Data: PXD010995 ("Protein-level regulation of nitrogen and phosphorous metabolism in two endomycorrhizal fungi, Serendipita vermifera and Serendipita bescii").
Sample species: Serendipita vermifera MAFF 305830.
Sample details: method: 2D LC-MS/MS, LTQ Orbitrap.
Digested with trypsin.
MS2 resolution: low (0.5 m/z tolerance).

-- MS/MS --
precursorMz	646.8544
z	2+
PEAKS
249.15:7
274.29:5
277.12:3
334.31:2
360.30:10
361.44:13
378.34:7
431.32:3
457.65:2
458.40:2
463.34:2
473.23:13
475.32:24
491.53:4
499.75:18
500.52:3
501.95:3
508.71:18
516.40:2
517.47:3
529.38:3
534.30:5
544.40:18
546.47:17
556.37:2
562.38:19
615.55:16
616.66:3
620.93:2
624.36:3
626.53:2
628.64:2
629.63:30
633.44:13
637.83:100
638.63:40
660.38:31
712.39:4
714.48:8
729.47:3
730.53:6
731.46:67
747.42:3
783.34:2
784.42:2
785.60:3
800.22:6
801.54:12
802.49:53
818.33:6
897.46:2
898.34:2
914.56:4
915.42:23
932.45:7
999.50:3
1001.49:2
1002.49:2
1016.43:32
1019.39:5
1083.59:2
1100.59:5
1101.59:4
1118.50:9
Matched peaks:
* 249.15 = a(2)
* 274.29 = y(2)
* 277.12 = b(2)
* 360.30 = b(3)-18
* 361.44 = y(3)
* 378.34 = b(3)
* 463.34 = a(4)
* 473.23 = b(4)-18
* 475.32 = y(4)
* 491.53 = b(4)
* 499.75 = y(10)-18^2
* 508.71 = y(10)^2
* 529.38 = y(5)-17
* 534.30 = a(5)
* 544.40 = b(5)-18
* 546.47 = y(5)
* 562.38 = b(5)
* 615.55 = b(6)-18
* 616.66 = b(6)-18 13C
* 633.44 = b(6)
* 637.83 = prec-18^2
* 660.38 = y(6)
* 714.48 = y(7)-17
* 729.47 = b(7)-18
* 730.53 = b(7)-17
* 731.46 = y(7)
* 747.42 = b(7)
* 801.54 = b(8)-17
* 802.49 = y(8)
* 818.33 = b(8)
* 914.56 = b(9)-18
* 915.42 = y(9) or b(9)-17
* 932.45 = b(9)
* 999.50 = y(10)-17
* 1016.43 = y(10)
* 1019.39 = b(10)
* 1100.59 = b(11)-18
* 1118.50 = b(11)
Sequence: YLTLAANANSVR
Est. probability: 0.99
PTMs: none
Elemental formula: C56H93N17O18
Calculated mass: 1291.6884 Da
Explained intensity: 82%
Cleavages seen: 10 of 11